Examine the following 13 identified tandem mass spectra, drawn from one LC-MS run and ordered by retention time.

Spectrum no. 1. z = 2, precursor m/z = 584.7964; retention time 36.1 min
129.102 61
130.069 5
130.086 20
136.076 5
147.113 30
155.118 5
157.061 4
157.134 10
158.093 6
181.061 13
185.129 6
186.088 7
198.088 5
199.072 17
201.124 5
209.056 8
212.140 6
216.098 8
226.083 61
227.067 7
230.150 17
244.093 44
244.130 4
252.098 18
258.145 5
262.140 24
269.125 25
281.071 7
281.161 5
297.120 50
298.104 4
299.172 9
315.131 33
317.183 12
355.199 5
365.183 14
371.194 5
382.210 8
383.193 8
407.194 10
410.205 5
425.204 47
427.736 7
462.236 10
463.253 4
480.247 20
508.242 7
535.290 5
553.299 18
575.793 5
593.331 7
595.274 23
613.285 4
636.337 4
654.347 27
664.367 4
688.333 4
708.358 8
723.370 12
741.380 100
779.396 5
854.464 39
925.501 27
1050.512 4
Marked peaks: 129.102 (y1-H2O), 130.086 (y1-NH3), 136.076 (Y immonium), 147.113 (y1), 157.134 (int AL-CO), 158.093 (int NA-CO), 185.129 (int AL), 186.088 (int NA), 201.124 (int LS), 212.140 (int TK-H2O), 216.098 (a2), 226.083 (b2-H2O), 227.067 (b2-NH3), 230.150 (int TK), 244.093 (b2), 244.130 (y2-H2O), 262.140 (y2), 297.120 (b3-H2O), 298.104 (b3-NH3), 299.172 (int NAL), 315.131 (b3), 317.183 (int STK), 371.194 (y6 2+), 407.194 (y3-H2O), 410.205 (b4-H2O), 425.204 (y3), 427.736 (y7 2+), 463.253 (y8 2+), 480.247 (int STKY), 508.242 (int TKYD), 535.290 (y4-H2O), 553.299 (y4), 575.793 (parent-H2O 2+), 636.337 (y5-H2O), 654.347 (y5), 723.370 (y6-H2O), 741.380 (y6), 854.464 (y7), 925.501 (y8)
Rank 1: ENALSTKYDK [almost certain, 99%]

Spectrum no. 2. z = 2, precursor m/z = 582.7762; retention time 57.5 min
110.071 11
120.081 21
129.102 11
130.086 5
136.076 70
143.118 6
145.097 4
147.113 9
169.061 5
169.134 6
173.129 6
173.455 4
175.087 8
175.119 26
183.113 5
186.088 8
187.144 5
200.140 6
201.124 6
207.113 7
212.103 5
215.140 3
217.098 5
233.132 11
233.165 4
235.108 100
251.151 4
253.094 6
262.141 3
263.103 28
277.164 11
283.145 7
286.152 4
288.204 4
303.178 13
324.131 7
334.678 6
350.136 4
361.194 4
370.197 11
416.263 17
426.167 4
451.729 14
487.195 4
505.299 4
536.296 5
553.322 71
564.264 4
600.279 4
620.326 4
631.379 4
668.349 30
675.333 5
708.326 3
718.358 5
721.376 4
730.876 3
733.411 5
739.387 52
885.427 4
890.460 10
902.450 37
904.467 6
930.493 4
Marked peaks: 110.071 (H immonium), 120.081 (F immonium), 136.076 (Y immonium), 175.119 (y1), 235.108 (a2), 251.151 (int HL), 253.094 (int DH), 263.103 (b2), 277.164 (y4 2+), 286.152 (y2-NH3), 303.178 (y2), 324.131 (int ADH), 334.678 (y5 2+), 350.136 (int YAD), 361.194 (y6-H2O 2+), 370.197 (y6 2+), 416.263 (y3), 426.167 (b3), 451.729 (y7 2+), 487.195 (int YADH), 536.296 (y4-NH3), 553.322 (y4), 668.349 (y5), 721.376 (y6-H2O), 739.387 (y6), 885.427 (y7-NH3), 902.450 (y7)
Rank 1: DFYADHLQR [almost certain, 99%]

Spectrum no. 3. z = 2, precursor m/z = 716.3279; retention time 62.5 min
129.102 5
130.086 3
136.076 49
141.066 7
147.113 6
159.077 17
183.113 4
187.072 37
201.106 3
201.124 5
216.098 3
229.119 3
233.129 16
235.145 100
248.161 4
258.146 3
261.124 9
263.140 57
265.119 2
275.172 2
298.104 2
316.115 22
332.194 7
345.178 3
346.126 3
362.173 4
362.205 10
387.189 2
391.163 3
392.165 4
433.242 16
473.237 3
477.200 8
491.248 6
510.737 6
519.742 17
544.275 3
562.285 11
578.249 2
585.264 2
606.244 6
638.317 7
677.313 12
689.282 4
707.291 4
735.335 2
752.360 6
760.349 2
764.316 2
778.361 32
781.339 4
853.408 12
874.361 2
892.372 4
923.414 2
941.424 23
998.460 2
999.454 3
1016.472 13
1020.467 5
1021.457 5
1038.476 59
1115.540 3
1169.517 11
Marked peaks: 129.102 (y1-H2O), 130.086 (y1-NH3), 136.076 (Y immonium), 141.066 (int TG-H2O), 147.113 (y1), 159.077 (int TG), 233.129 (int PY-CO), 235.145 (a2), 258.146 (y2-NH3), 261.124 (int PY), 263.140 (b2), 265.119 (int YT), 275.172 (y2), 332.194 (y3), 346.126 (int TDE), 362.173 (int PYT), 392.165 (int MPY), 433.242 (y4), 477.200 (int PYTD), 510.737 (y9-H2O 2+), 519.742 (y9 2+), 544.275 (y5-H2O), 562.285 (y5), 585.264 (y10 2+), 606.244 (int PYTDE), 677.313 (y6), 707.291 (int PYTDET), 760.349 (y7-H2O), 778.361 (y7), 923.414 (y8-H2O), 941.424 (y8), 1020.467 (y9-H2O), 1021.457 (y9-NH3), 1038.476 (y9), 1169.517 (y10)
Rank 1: YVMPYTDETGQK [almost certain, 99%]

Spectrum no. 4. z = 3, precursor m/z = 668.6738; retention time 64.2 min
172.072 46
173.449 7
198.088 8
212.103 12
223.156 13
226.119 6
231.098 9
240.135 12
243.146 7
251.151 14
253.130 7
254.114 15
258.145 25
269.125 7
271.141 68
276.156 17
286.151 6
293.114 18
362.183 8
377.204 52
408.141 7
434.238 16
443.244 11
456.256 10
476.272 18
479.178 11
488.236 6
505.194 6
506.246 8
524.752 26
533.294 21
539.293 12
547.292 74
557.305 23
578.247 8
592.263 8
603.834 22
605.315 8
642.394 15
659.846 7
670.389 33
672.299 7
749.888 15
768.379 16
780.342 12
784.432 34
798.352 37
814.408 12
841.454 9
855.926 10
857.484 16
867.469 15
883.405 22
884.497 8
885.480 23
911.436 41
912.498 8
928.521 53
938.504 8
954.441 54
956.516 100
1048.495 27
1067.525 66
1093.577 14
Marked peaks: 223.156 (int HI-CO), 231.098 (int ET), 251.151 (int HI), 258.145 (y2-H2O), 269.125 (b2-NH3), 276.156 (y2), 286.151 (b2), 293.114 (int EY), 377.204 (y3), 434.238 (b8-H2O 2+), 443.244 (b8 2+), 456.256 (b4), 488.236 (y4-H2O), 506.246 (y4), 524.752 (y8 2+), 539.293 (b5-H2O), 547.292 (b10 2+), 557.305 (b5), 603.834 (b11 2+), 642.394 (a6), 659.846 (b12-NH3 2+), 670.389 (b6), 749.888 (b13 2+), 780.342 (y6-H2O), 784.432 (b7), 798.352 (y6), 814.408 (b14 2+), 855.926 (b15-H2O 2+), 857.484 (a8), 867.469 (b8-H2O), 885.480 (b8), 911.436 (y7), 928.521 (a9), 938.504 (b9-H2O), 956.516 (b9), 1048.495 (y8), 1093.577 (b10)
Rank 1: ERGITINTAHIEYETEK [almost certain, 99%]
Probably co-isolated: NGVIADYEVTEK (2+, m/z 669.33): 172.072 (b2), 271.141 (b3), 476.272 (y4), 605.315 (y5), 768.379 (y6), 883.405 (y7), 954.441 (y8), 1067.525 (y9)

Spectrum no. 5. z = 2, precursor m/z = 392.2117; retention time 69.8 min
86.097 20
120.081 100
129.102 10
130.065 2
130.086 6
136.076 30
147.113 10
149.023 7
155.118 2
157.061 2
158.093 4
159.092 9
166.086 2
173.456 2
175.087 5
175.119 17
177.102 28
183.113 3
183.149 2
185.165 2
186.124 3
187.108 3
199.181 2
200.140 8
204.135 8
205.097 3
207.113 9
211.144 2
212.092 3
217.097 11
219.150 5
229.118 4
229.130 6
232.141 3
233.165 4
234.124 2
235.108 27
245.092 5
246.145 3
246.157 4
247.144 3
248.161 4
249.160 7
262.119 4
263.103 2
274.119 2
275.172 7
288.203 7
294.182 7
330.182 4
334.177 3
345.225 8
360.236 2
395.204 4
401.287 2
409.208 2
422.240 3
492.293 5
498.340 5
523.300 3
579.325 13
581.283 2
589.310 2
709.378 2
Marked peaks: 120.081 (F immonium), 158.093 (y1-NH3), 175.119 (y1), 177.102 (a2), 205.097 (b2), 207.113 (int FS-CO), 217.097 (int FS-H2O), 219.150 (int FV-CO), 229.130 (y2-NH3), 235.108 (int FS), 246.157 (y2), 247.144 (int FV), 274.119 (b3-H2O), 334.177 (int SFV), 345.225 (y3), 492.293 (y4), 579.325 (y5)
Rank 1: GFSFVAR [almost certain, 98%]

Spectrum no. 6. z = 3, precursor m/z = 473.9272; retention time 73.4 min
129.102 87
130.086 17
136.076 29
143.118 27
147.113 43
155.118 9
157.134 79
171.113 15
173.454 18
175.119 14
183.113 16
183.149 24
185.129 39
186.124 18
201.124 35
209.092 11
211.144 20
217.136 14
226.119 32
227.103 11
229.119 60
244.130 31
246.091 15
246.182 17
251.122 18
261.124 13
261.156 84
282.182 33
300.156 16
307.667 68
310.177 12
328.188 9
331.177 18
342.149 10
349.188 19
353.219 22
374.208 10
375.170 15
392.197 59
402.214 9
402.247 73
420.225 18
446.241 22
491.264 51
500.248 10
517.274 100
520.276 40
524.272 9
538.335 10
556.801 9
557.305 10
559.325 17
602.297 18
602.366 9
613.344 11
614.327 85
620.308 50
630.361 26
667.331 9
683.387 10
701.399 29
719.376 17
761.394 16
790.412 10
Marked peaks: 129.102 (y1-H2O), 130.086 (y1-NH3), 136.076 (Y immonium), 147.113 (y1), 186.124 (b2), 244.130 (y2-NH3), 261.156 (y2), 282.182 (int PLA), 300.156 (int AVE), 310.177 (int VEV-H2O), 328.188 (int VEV), 331.177 (b3-H2O), 349.188 (b3), 353.219 (int PLAA), 374.208 (int YPL), 375.170 (y3-NH3), 392.197 (y3), 446.241 (b4), 491.264 (y4), 559.325 (b5), 602.297 (y5-H2O), 602.366 (a6), 620.308 (y5), 630.361 (b6), 683.387 (b7-H2O), 701.399 (b7), 719.376 (y6), 790.412 (y7)
Rank 1: GKYPLAAVEVMNK [almost certain, 99%]

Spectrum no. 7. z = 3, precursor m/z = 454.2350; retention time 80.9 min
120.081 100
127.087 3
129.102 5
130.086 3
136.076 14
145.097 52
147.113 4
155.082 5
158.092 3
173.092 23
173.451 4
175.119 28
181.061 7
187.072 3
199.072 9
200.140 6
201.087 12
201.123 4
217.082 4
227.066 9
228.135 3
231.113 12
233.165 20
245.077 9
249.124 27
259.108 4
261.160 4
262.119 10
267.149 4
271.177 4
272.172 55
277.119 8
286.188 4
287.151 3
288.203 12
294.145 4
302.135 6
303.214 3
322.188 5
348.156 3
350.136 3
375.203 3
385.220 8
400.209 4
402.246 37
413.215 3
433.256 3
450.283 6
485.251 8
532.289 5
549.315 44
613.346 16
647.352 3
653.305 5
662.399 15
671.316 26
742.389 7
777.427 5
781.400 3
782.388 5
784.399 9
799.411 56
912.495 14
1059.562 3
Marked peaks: 120.081 (F immonium), 129.102 (y1-H2O), 130.086 (y1-NH3), 136.076 (Y immonium), 145.097 (a2), 147.113 (y1), 155.082 (b2-H2O), 173.092 (b2), 187.072 (int GE), 201.087 (int AE), 233.165 (int FI-CO), 249.124 (int EF-CO), 259.108 (int EF-H2O), 261.160 (int FI), 277.119 (int EF), 286.188 (y2-NH3), 302.135 (b3), 303.214 (y2), 348.156 (int AEF), 350.136 (int GEY), 400.209 (y6 2+), 433.256 (y3-NH3), 450.283 (y3), 613.346 (y4), 742.389 (y5), 781.400 (y6-H2O), 782.388 (y6-NH3), 799.411 (y6), 912.495 (y7), 1059.562 (y8)
Rank 1: TAEFIGEYFRK [almost certain, 99%]
Probably co-isolated: EDLFNIR (2+, m/z 453.74): 175.119 (y1), 245.077 (b2), 288.203 (y2), 402.246 (y3), 549.315 (y4), 662.399 (y5), 777.427 (y6)

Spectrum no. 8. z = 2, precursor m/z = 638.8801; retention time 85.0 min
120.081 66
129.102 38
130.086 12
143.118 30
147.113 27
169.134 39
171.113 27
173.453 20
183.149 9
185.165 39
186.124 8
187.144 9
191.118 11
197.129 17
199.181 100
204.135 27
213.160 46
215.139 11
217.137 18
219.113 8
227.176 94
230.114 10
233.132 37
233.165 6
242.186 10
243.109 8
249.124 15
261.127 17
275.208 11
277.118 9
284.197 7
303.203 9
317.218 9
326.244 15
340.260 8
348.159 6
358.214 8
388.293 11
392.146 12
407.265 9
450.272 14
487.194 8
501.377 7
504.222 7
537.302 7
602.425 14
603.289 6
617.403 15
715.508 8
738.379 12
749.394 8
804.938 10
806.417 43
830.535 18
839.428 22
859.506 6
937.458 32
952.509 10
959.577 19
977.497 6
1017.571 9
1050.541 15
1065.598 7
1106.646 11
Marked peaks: 120.081 (F immonium), 129.102 (y1-H2O), 130.086 (y1-NH3), 143.118 (a2), 147.113 (y1), 171.113 (b2), 275.208 (y2), 348.159 (int AFE), 388.293 (y3), 392.146 (int FED), 501.377 (y4), 602.425 (y5), 715.508 (y6), 830.535 (y7), 959.577 (y8), 1106.646 (y9)
Rank 1: VAFEDITILKK [almost certain, 99%]
Probably co-isolated: ILIMGGNQFVGK (2+, m/z 638.86): 204.135 (y2), 227.176 (b2), 303.203 (y3), 340.260 (b3), 450.272 (y4), 749.394 (y7), 806.417 (y8), 937.458 (y9), 1050.541 (y10)

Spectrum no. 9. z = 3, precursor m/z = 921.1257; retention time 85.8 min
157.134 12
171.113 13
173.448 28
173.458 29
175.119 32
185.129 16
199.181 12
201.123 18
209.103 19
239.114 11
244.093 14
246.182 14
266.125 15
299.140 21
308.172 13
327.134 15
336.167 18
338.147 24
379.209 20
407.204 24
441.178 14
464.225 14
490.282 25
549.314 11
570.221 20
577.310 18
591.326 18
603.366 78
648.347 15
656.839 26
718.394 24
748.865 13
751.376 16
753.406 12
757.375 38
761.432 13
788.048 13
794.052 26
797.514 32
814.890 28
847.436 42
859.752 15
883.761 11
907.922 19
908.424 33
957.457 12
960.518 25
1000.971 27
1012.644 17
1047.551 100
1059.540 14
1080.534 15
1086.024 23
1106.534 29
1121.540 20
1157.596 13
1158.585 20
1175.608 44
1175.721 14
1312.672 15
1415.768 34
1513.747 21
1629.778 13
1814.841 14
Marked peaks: 157.134 (a2), 171.113 (int GI), 175.119 (y1), 185.129 (b2), 201.123 (int IS), 209.103 (int HA), 239.114 (int TH), 266.125 (int HQ), 336.167 (int PTH), 379.209 (int HAGI), 407.204 (int APTH), 464.225 (int PTHAG), 490.282 (y4), 577.310 (int PTHAGI), 591.326 (b6), 603.366 (y5), 648.347 (b7), 656.839 (y11 2+), 718.394 (y6), 748.865 (y14-NH3 2+), 757.375 (y14 2+), 761.432 (b8), 814.890 (y15 2+), 847.436 (y7), 859.752 (y25 3+), 907.922 (y17 2+), 908.424 (y17 2+ M+1), 957.457 (y18 2+), 960.518 (y8), 1000.971 (y19 2+), 1047.551 (y9), 1086.024 (y21 2+), 1121.540 (y22 2+), 1157.596 (y10-H2O), 1158.585 (y10-NH3), 1175.608 (y10), 1312.672 (y11), 1513.747 (y14), 1814.841 (y17)
Rank 1: IAPTHAGISVGEDGGSHQSIEDIALMR [almost certain, 99%]

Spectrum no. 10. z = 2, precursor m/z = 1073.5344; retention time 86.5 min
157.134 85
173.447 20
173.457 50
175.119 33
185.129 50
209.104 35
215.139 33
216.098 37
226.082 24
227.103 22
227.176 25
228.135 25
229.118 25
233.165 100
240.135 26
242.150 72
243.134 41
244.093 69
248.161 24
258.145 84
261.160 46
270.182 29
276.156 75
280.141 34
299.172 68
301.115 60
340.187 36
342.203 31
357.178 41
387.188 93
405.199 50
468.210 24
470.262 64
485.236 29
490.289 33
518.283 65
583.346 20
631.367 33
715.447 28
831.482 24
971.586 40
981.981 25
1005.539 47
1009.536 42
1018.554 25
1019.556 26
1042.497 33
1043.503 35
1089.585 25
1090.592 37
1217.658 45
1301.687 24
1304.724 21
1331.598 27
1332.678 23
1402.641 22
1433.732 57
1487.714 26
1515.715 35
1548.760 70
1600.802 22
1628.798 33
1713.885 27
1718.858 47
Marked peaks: 157.134 (a2), 185.129 (b2), 215.139 (int IE-CO), 216.098 (int NE-CO), 226.082 (int NE-H2O), 227.176 (int II), 228.135 (int IN), 229.118 (int ID), 243.134 (int IE), 244.093 (int NE), 258.145 (y2-H2O), 276.156 (y2), 299.172 (b3), 301.115 (int NEG), 357.178 (int INE), 387.188 (y3-H2O), 405.199 (y3), 468.210 (b5-NH3), 485.236 (b5), 518.283 (y4), 631.367 (y5), 971.586 (y8), 1217.658 (y10), 1331.598 (b12), 1332.678 (y11), 1402.641 (b13), 1433.732 (y12), 1487.714 (a14), 1515.715 (b14), 1548.760 (y13), 1600.802 (a15), 1628.798 (b15), 1718.858 (y15)
Rank 1: AINEGIDTDMDRAIIIEEK [almost certain, 99%]

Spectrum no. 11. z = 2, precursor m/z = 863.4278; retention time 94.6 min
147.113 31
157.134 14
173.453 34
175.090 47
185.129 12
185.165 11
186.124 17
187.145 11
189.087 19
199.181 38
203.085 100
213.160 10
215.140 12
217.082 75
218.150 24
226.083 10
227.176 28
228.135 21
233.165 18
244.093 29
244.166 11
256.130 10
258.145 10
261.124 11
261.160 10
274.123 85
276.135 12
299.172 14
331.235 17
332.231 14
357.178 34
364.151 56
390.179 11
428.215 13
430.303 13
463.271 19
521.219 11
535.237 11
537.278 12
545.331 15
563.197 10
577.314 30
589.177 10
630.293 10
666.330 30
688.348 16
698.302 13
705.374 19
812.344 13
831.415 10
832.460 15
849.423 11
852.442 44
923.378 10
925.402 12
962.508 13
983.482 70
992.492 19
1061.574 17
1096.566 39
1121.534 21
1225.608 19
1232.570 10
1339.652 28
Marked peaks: 147.113 (y1), 175.090 (a2), 203.085 (b2), 274.123 (b3), 299.172 (int ALN), 332.231 (y3), 357.178 (int LNE), 390.179 (int FQN), 428.215 (int ALNE), 463.271 (y4), 521.219 (int MFQN), 577.314 (y5), 630.293 (b6), 688.348 (y6-NH3), 705.374 (y6), 852.442 (y7), 983.482 (y8), 1096.566 (y9), 1225.608 (y10), 1339.652 (y11)
Rank 1: AMALNEIMFQNMGKK [almost certain, 99%]
Probably co-isolated: SEFLQEC[Carbamidomethyl]GMVDVIAK (2+, m/z 863.42): 217.082 (b2), 218.150 (y2), 331.235 (y3), 364.151 (b3), 430.303 (y4), 545.331 (y5), 832.460 (y8), 992.492 (y9), 1121.534 (y10)

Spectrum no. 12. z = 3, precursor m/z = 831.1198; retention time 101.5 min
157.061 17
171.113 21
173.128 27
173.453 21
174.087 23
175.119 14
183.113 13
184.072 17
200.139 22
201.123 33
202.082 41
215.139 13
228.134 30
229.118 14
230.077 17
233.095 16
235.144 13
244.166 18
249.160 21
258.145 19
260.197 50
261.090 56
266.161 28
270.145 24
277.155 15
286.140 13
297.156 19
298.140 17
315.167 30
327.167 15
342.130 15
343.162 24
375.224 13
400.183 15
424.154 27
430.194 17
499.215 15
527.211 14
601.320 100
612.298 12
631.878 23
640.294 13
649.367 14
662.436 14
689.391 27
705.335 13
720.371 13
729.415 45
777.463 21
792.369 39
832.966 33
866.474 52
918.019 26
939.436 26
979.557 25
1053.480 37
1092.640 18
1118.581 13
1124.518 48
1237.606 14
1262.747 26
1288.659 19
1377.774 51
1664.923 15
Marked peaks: 171.113 (int LG), 173.128 (int SL-CO), 174.087 (a2), 183.113 (int SL-H2O), 184.072 (b2-H2O), 200.139 (int NL-CO), 201.123 (int SL), 202.082 (b2), 228.134 (int NL), 229.118 (int LD), 230.077 (int DN), 258.145 (int GIS), 260.197 (y2), 266.161 (int HK), 286.140 (int LDG), 297.156 (b3-H2O), 298.140 (b3-NH3), 315.167 (b3), 342.130 (int PED), 343.162 (int LDN), 375.224 (y3), 400.183 (int DNLG), 430.194 (b4), 527.211 (b5-NH3), 601.320 (y5), 631.878 (y11 2+), 640.294 (b6-NH3), 689.391 (y12 2+), 729.415 (y6), 832.966 (y15 2+), 866.474 (y7), 918.019 (y17 2+), 979.557 (y8), 1092.640 (y9), 1262.747 (y11), 1377.774 (y12), 1664.923 (y15)
Rank 1: NSLDNLGISSLDGLLLHKPEDLK [almost certain, 99%]

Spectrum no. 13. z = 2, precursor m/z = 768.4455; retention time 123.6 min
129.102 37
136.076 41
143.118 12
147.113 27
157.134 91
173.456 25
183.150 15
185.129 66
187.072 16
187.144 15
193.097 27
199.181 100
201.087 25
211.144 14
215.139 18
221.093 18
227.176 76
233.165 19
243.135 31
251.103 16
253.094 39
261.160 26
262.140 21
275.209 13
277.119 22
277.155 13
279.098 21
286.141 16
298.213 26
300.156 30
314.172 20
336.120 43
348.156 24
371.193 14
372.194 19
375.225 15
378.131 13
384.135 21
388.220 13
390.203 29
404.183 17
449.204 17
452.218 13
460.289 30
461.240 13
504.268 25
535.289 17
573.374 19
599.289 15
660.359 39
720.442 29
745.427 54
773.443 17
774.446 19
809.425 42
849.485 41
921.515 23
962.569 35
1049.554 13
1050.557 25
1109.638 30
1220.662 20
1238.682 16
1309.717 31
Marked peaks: 129.102 (y1-H2O), 147.113 (y1), 199.181 (a2), 227.176 (b2), 275.209 (y2), 298.213 (b3), 314.172 (int LAE), 348.156 (int AEF), 372.194 (int EFL-H2O), 390.203 (int EFL), 460.289 (y4), 461.240 (int LAEF), 573.374 (y5), 720.442 (y6), 849.485 (y7), 962.569 (y8), 1109.638 (y9), 1220.662 (y10-H2O), 1238.682 (y10), 1309.717 (y11)
Rank 1: LLAEFLEFINAKK [almost certain, 99%]

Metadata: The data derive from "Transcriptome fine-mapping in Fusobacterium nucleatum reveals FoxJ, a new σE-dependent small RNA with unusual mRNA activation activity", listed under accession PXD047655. The specimen is from Fusobacterium nucleatum subsp. nucleatum ATCC 23726. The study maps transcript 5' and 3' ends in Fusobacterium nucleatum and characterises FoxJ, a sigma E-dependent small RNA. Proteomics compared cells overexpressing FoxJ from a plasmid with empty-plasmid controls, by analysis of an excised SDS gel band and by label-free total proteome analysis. Proteolysis: trypsin. Fragmentation was carried out by HCD, with Orbitrap Fusion as the instrument.